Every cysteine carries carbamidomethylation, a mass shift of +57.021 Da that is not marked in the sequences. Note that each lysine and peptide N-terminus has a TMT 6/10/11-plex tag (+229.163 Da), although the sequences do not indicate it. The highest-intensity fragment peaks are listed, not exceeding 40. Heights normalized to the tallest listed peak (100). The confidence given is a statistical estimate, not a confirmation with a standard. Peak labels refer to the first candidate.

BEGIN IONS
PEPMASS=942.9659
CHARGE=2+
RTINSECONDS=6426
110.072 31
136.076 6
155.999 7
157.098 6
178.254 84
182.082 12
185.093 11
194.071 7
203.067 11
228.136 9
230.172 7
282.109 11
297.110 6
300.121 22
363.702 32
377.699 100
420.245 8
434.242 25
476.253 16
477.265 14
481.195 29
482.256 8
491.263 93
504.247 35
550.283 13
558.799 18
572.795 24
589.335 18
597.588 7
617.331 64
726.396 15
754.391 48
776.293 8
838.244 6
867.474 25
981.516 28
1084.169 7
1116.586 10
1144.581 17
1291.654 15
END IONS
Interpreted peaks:
H immonium: 110.07
Y immonium: 136.08
int(PS-CO): 157.10
y1: 182.08
int(PS): 185.09
int(SD): 203.07
int(LN): 228.14
intact tag: 230.17
int(PSD-H2O): 282.11
y2: 297.11
int(PSD): 300.12
a2: 476.25
y4: 481.20
b6-H2O^2+: 482.26
b6^2+: 491.26
b2: 504.25
b7^2+: 572.80
a3: 589.34
b3: 617.33
a4: 726.40
b4: 754.39
b5: 867.47
b6: 981.52
a7: 1116.59
b7: 1144.58
b8: 1291.65
Sequence: NCLHLNYFLPSDY 99%
Modifications: only the fixed ones | Elemental formula: C84[13C]4H126N19[15N]O24S | Calculated monoisotopic mass: 1883.9079 Da | Mass error: +5.0 ppm | Share of listed intensity explained: 63% | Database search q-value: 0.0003 | Source protein: Rhamnan synthesis F (Dhaf_4462, B8FVR3) | Residues: 270-282 | Taxon: Desulfitobacterium hafniense | Neutral mass: 1883.917 Da | Residues the ladder does not order: N1-C2, P10-S11

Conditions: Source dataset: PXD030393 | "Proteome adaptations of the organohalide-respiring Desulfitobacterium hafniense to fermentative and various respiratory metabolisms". Species: Desulfitobacterium hafniense DCB-2. Experimental condition: strain: DCB-2; material: cells; extract: OFF-Gel peptide fraction; fraction: 04. Digestion protease: trypsin. These are HCD spectra acquired on Orbitrap Fusion Lumos.